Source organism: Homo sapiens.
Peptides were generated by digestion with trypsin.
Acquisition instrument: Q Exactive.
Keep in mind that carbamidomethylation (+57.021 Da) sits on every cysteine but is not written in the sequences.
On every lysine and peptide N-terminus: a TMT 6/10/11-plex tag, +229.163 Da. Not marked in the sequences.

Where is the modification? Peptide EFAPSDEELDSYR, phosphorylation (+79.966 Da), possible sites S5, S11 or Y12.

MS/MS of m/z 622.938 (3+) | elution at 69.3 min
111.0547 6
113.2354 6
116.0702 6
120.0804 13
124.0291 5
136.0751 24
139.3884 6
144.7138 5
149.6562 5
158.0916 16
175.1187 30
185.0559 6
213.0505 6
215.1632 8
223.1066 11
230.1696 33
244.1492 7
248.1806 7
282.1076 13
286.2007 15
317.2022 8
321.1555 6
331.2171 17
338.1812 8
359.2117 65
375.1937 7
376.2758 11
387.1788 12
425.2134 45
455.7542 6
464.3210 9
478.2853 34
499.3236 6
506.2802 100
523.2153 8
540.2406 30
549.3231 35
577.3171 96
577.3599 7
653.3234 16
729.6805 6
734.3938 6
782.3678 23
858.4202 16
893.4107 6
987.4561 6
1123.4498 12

Looking at y3+ at 425.2134, y4+ at 540.2406 and y6+ at 782.3678, the match is with S5, not with S11. Looking at y3+ at 425.2134, y4+ at 540.2406 and y6+ at 782.3678, the match is with S5, not with Y12. The modification is assigned to S5: EFAPS(ph)DEELDSYR.

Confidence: 99%
Peak assignments:
| m/z | ion |
|---|---|
| 120.0804 | imm F |
| 136.0751 | imm Y |
| 158.0916 | y1-NH3+ |
| 175.1187 | y1+ |
| 230.1696 | tag ion |
| 321.1555 | y2-NH3+ |
| 331.2171 | a1+ |
| 338.1812 | y2+ |
| 359.2117 | b1+ |
| 425.2134 | y3+ |
| 478.2853 | a2+ |
| 506.2802 | b2+ |
| 523.2153 | y4-NH3+ |
| 540.2406 | y4+ |
| 549.3231 | a3+ |
| 577.3171 | b3+ |
| 653.3234 | y5+ |
| 782.3678 | y6+ |
| 858.4202 | b6-H3PO4+ |
| 987.4561 | b7-H3PO4+ |